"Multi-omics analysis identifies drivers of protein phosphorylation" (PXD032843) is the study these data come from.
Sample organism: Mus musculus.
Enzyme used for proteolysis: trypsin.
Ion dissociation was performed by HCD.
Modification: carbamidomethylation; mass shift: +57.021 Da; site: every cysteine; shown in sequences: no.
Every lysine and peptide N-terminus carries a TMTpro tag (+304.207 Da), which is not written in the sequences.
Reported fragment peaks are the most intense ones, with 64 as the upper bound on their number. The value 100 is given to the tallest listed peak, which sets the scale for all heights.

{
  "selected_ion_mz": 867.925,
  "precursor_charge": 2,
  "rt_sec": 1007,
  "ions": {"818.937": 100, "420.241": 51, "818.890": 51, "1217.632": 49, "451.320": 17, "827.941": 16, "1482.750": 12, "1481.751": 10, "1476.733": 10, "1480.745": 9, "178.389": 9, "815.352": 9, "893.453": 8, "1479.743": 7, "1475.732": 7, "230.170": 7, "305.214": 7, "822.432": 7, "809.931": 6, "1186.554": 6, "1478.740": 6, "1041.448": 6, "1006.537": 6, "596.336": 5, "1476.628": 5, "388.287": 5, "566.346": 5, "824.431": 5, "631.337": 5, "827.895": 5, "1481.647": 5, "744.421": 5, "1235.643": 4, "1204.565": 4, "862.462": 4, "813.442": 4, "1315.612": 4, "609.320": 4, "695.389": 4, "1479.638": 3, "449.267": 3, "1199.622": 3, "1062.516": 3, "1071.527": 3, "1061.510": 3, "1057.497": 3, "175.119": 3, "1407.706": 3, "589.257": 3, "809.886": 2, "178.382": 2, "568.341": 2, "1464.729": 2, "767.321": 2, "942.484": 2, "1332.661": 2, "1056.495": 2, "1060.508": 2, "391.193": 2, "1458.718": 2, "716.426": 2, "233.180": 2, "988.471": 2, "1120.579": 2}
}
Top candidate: DPNLS(ph)EEDK (99%)
Molecular formula: C58[13C]14H118N13[15N]4O29P
Calculated mass: 1733.8370 Da
Explained intensity: 52%
Bonds covered: 7 of 8
Organism: Mus musculus
Assigned peaks: 451.32 [y1]; 566.35 [y2]; 695.39 [y3]; 824.43 [y4]; 1315.61 [y8]; 420.24 [b1]; 631.34 [b3]; 744.42 [b4]; 893.45 [y5-H3PO4]; 1006.54 [y6-H3PO4]; 1120.58 [y7-H3PO4]; 1217.63 [y8-H3PO4]; 609.32 [y8-H3PO4(2+)]; 813.44 [b5-H3PO4]; 942.48 [b6-H3PO4]; 1071.53 [b7-H3PO4]; 1186.55 [b8-H3PO4]; 716.43 [a4]; 818.94 [p-H3PO4(2+)]; 305.21 [cleaved tag]